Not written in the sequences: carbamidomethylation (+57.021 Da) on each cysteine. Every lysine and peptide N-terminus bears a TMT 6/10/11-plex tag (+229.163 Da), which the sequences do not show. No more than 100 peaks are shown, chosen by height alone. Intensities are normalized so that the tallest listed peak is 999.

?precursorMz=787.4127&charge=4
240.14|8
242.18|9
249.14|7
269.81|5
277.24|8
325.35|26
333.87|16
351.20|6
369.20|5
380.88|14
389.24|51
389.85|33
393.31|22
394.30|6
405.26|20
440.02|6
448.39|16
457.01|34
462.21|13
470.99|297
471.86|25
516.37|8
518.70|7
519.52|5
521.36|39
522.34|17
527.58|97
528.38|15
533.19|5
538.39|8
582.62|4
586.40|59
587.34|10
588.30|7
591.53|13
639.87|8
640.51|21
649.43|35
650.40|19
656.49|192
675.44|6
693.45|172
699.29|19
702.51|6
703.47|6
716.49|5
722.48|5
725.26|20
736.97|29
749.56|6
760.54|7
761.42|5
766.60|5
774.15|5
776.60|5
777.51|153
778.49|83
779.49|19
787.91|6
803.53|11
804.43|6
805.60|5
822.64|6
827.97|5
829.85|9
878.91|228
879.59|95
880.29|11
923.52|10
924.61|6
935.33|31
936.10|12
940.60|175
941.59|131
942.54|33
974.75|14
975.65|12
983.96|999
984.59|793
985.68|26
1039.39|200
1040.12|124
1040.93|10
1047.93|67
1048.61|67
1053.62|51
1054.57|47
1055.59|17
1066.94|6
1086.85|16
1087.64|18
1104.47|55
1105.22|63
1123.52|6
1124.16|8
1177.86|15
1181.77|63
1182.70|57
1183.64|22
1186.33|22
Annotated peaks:
878.91,y15^2
935.33,y16^2 +L
983.96,y17^2 +P
656.49,y17^3
393.31,b1 +Y
521.36,b2 +Q
649.43,b3 +Q
777.51,b4 +Q
940.60,b5 +Y
470.99,b5^2
1053.62,b6 +L
527.58,b6^2
1181.77,b7 +Q
394.30,b1 iso1
522.34,b2 iso1
650.40,b3 iso1
778.49,b4 iso1
941.59,b5 iso1
1182.70,b7 iso1
Matches: {"YQQQYLQPLPLTHYELVTDAFGHR": 0.90}
Mods: only the fixed ones
Theoretical neutral mass: 3145.6188 Da
Bonds covered: 9 of 23
Taxon: Homo sapiens
Stretches of unproven order: P10-R24

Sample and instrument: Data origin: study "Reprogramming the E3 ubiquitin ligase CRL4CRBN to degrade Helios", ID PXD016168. Species: Homo sapiens. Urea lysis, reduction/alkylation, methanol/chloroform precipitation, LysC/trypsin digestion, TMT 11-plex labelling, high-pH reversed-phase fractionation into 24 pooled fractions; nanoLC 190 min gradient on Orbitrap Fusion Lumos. Experimental condition: run type: fraction series; strain: Jurkat; material: cells; health: T-cell acute lymphoblastic leukemia cell line; time: 4 hours; tmt channels: vehicle (DMSO) x3, ALV1 1 µM, ALV2 1 µM; fraction: 16. The enzyme used for digestion was trypsin. MS instrument: Orbitrap Fusion Lumos | fragmentation: CID. Fragment m/z values are accurate only to about 0.5.